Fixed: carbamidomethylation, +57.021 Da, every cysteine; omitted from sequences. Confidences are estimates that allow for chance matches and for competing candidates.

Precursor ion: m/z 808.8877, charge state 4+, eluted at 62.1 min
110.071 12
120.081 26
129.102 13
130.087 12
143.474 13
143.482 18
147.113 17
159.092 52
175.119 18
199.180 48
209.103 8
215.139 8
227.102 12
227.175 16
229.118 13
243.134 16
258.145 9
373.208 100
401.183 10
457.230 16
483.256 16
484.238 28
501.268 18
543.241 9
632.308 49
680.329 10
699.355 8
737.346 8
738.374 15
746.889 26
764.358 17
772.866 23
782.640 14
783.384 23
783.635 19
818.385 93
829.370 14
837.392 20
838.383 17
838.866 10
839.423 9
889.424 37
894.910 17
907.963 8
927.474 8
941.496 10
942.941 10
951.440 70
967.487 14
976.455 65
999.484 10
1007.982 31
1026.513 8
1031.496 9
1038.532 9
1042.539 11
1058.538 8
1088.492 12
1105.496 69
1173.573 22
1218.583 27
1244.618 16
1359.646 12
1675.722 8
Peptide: IIDDLENKTMADNAELDIIESAWMQPEK
Assignment confidence: 99%
Close rivals: none
Monoisotopic mass: 3231.5315 Da
Intensity explained: 75%
Protein's organism: Caenorhabditis elegans
Fragment assignments: y1-H2O = 129.102, y1-NH3 = 130.087, y1 = 147.113, imm. W = 159.092, a2 = 199.180, internal LE-CO = 215.139, internal PE = 227.102, b2 = 227.175, internal ID = 229.118, internal LE = 243.134, y2-H2O = 258.145, y3 = 373.208, y6-NH3 2+ = 401.183, b4 = 457.230, y4-H2O = 483.256, y4-NH3 = 484.238, y4 = 501.268, internal WMQP = 543.241, y5 = 632.308, b12 2+ = 680.329, b6 = 699.355, b13 2+ = 737.346, b14-NH3 2+ = 764.358, b14 2+ = 772.866, y6 = 818.385, b15 2+ = 837.392, y7 = 889.424, b8 = 941.496, b17-NH3 2+ = 942.941, b17 2+ = 951.440, y8 = 976.455, b18-NH3 2+ = 999.484, b18 2+ = 1007.982, b9 = 1042.539, y9 = 1105.496, b10 = 1173.573, y10 = 1218.583, b11 = 1244.618, b12 = 1359.646

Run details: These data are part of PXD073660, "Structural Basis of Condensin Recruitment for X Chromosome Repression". The sample originates from Caenorhabditis elegans. Recorded for this sample: treatment: BS3 cross-linking; dose: 0.5 mM BS3; extract: in-gel trypsin digest of cross-linked bands. Peptides were generated by digestion with trypsin. The mass spectrometer used for acquisition was Orbitrap Ascend.